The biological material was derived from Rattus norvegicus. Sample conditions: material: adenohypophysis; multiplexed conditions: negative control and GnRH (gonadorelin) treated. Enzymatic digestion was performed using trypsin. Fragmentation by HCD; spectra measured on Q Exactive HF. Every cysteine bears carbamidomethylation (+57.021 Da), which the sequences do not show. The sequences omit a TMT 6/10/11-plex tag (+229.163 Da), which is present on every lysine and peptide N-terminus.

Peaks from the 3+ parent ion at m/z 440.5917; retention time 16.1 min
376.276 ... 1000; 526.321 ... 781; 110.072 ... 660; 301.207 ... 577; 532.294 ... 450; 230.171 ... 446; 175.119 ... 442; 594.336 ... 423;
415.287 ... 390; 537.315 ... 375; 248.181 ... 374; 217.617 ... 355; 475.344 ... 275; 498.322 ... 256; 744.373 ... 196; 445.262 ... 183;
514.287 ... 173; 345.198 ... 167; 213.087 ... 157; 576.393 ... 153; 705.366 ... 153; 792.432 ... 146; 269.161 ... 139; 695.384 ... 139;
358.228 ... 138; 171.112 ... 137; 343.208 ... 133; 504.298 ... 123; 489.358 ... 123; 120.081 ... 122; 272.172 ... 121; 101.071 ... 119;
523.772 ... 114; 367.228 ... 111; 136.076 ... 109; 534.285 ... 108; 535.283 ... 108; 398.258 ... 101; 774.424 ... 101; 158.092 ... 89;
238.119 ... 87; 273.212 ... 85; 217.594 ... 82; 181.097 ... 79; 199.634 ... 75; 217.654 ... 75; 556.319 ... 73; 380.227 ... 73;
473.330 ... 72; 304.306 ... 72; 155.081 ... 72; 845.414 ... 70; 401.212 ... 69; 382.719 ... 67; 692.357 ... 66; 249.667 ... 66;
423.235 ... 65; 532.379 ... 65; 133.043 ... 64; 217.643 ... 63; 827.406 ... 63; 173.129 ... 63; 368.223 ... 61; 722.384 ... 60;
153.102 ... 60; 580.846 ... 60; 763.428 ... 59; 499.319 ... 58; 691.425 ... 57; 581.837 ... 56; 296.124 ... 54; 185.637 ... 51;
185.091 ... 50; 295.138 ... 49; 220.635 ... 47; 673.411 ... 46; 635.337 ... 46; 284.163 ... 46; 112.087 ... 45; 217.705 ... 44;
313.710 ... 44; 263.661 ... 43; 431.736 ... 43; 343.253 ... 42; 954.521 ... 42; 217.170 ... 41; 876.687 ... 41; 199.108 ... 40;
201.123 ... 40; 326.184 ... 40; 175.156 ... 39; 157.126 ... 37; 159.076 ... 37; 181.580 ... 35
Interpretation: QSSPDTVK
Estimated confidence: confident
Modified residues: only the fixed ones
Precursor mass error: +2.6 ppm
Order taken from the database: none
Matched peaks: 376.276 y1 | 532.294 b3 | 230.171 whole tag | 475.344 y2 | 744.373 b5 | 445.262 b2 | 514.287 b3-H2O | 576.393 y3 | 358.228 b1 | 504.298 a3 | 101.071 Q immonium | 845.414 b6 | 827.406 b6-H2O | 691.425 y4 | 673.411 y4-H2O
Probable co-eluting peptide: APQPTGPPPAR (3+, m/z 439.92): 175.119 y1 | 343.208 y3 | 398.258 b2 | 526.321 b3 | 537.315 y5 | 594.336 y6 | 695.384 y7 | 792.432 y8